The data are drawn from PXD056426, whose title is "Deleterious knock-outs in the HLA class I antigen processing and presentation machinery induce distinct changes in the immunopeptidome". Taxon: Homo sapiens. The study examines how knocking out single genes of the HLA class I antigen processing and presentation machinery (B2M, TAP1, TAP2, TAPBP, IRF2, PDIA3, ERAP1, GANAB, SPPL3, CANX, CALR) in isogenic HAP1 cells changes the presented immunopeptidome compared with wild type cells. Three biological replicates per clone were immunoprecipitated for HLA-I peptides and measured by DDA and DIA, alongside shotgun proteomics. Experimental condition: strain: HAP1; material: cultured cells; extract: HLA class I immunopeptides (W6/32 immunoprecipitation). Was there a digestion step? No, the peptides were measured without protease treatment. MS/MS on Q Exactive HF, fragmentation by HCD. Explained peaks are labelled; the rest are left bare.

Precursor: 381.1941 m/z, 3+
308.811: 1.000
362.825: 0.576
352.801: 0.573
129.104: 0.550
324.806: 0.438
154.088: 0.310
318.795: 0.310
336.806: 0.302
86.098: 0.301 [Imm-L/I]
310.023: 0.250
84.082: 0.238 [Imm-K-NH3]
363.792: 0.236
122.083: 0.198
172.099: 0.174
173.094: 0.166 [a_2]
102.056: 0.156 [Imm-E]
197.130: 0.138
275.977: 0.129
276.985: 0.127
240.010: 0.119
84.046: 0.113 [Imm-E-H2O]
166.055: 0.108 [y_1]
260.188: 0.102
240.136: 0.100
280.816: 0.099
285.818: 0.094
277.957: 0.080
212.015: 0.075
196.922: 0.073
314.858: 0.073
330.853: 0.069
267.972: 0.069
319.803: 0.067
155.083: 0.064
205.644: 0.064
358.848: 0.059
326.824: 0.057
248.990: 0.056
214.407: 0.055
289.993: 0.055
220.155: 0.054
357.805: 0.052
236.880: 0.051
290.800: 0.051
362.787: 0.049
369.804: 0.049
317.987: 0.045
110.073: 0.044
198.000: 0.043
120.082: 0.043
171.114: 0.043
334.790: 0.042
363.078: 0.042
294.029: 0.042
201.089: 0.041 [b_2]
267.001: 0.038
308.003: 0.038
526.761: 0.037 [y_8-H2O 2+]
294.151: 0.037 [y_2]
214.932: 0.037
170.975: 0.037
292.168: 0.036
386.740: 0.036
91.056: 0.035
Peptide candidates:
* AEEKLNYKM(+15.99): strong, 90%
Elemental formula: C49H80N12O17S | Measured neutral mass: 1140.560 Da | Order taken from the database: A1-E2, E3-Y7